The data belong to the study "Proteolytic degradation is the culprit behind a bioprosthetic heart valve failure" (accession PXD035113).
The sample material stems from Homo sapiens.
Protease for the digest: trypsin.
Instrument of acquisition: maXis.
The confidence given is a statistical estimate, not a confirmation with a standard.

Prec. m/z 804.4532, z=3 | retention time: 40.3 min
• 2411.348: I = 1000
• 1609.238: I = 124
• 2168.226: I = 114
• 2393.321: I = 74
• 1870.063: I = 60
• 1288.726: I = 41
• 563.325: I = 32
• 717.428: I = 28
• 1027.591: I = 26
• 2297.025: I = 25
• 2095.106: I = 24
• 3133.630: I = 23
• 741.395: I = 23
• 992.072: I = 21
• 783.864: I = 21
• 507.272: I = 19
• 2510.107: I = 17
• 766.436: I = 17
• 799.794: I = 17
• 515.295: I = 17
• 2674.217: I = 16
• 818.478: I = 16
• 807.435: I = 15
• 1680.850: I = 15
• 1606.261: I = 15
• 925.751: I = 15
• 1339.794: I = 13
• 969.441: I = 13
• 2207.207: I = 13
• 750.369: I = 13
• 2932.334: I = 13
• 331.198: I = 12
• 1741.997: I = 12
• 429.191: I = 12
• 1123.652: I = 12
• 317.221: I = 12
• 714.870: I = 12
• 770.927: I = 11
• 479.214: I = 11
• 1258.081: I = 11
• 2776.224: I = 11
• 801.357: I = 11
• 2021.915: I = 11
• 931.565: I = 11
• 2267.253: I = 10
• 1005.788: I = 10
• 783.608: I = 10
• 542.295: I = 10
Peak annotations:
* 317.221 = y3 +IGK
* 717.428 = y7
* 818.478 = y8 +T
* 931.565 = y9 +L
* 563.325 = y10++ +H[Carbamidomethyl]
* 1288.726 = y11 +Y
* 1741.997 = y15
* 1870.063 = y16 +Q
* 992.072 = y17++ +L
* 1027.591 = y18++ +A
* 2168.226 = y19 +N
* 542.295 = b5
* 1123.652 = b10
* 2095.106 = b18
* 2411.348 = precursor
Top hit: DKNALQNIILYH[Carbamidomethyl]LTPGVFIGK
Posterior probability: 0.90
Mods: carbamidomethylation on H12 | Chemical formula: C112H179N29O30 | Calculated mass: 2410.3373 Da | Mass error: +0.2 ppm | Matched intensity: 68% | From protein: Periostin (POSTN, Q15063) | Protein's organism: Homo sapiens | Neutral mass: 2410.338 Da | Order not fixed by the main ion series: D1-K2, N7-L10, P15-F18, I19-K21